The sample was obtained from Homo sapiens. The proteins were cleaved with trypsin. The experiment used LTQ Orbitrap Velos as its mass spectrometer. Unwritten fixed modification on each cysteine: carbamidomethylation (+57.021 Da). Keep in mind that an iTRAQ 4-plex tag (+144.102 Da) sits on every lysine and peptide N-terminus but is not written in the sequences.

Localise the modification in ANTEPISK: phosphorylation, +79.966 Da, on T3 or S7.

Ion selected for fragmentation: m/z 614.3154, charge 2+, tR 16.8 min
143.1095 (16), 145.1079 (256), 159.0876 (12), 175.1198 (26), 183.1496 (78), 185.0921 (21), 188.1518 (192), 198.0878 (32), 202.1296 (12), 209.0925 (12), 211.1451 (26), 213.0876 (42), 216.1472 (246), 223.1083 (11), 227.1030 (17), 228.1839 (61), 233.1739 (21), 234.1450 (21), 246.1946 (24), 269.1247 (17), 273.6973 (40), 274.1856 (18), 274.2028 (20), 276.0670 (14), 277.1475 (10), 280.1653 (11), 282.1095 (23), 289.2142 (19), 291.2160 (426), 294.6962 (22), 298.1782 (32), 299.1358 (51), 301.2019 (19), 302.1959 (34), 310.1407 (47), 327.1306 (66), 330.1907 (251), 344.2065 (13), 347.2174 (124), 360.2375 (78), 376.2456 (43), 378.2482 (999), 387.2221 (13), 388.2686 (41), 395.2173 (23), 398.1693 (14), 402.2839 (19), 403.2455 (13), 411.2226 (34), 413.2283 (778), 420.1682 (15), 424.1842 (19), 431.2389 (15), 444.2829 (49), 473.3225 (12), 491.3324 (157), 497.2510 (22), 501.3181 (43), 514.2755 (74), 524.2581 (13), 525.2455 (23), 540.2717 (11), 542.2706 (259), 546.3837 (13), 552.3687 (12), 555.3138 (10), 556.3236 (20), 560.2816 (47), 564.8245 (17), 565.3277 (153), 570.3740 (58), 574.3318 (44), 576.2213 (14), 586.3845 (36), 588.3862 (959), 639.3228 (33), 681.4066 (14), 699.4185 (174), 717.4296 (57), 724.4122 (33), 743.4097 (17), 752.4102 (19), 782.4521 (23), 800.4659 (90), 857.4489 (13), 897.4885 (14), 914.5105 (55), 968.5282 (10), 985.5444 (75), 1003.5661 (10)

site: T3 | peptide: ANT(+79.97)EPISK. The signal assigned to y2 at 378.2482, y3 at 491.3324 and y4 at 588.3862 is compatible with T3 and not with S7.

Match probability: 99%
Annotated peaks: 145.1079 is tag ion, 183.1496 is int. PI-CO, 188.1518 is a1, 209.0925 is int. EP-H2O, 211.1451 is int. PI, 216.1472 is b1, 227.1030 is int. EP, 280.1653 is int. PIS-H2O, 291.2160 is y1, 294.6962 is y4^2+, 298.1782 is int. PIS, 302.1959 is a2, 330.1907 is b2, 360.2375 is y2-H2O, 378.2482 is y2, 413.2283 is b3-H3PO4, 473.3225 is y3-H2O, 491.3324 is y3, 542.2706 is b4-H3PO4, 565.3277 is p-H3PO4^2+, 570.3740 is y4-H2O, 588.3862 is y4, 639.3228 is b5-H3PO4, 699.4185 is y5-H2O, 717.4296 is y5, 752.4102 is b6-H3PO4, 800.4659 is y6-H3PO4, 914.5105 is y7-H3PO4